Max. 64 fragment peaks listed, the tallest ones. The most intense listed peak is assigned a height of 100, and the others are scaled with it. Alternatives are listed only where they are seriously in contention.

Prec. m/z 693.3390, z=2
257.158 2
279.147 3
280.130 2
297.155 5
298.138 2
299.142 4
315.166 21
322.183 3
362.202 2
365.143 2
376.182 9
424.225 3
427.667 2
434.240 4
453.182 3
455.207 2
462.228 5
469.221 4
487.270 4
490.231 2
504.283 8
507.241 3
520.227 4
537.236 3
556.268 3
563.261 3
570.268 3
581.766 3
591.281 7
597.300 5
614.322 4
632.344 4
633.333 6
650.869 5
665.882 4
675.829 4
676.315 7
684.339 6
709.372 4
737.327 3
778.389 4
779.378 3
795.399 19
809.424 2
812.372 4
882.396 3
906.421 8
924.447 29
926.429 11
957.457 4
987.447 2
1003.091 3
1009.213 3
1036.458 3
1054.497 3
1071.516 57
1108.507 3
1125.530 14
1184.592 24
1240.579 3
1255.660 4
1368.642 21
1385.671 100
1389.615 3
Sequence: NSLFEYQKN(deam)NK (strong, 90%) / NSLFEYQKNN(deam)K (very weak, 10%)
The fragments leave the site open.
Modifications: deamidation on N9 | Theoretical neutral mass: 1384.6623 Da | Error: +0.8 ppm | Cleavages seen: 8 of 10 | Residues whose order the peaks leave open: N1-S2, N10-K11
Fragment ions (top candidate):
* 257.158 = internal-QK
* 297.155 = b3-H2O+
* 298.138 = b3-NH3+
* 315.166 = b3+
* 376.182 = y3+
* 434.240 = a4+
* 462.228 = b4+
* 504.283 = y4+
* 563.261 = b9++
* 591.281 = b5+
* 632.344 = y5+
* 684.339 = precursor-H2O++
* 737.327 = b6-NH3+
* 795.399 = y6+
* 882.396 = b7+
* 906.421 = y7-H2O+
* 924.447 = y7+
* 1054.497 = y8-NH3+
* 1071.516 = y8+
* 1108.507 = b9-NH3+
* 1125.530 = b9+
* 1184.592 = y9+
* 1385.671 = precursor+

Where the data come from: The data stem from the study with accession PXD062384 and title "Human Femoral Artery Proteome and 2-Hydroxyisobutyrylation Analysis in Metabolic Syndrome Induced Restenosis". The sample originates from Homo sapiens. The proteins had been digested by trypsin. Which instrument? timsTOF Pro. Where isotope peaks gave a fragment's charge, it was converted to its singly charged m/z.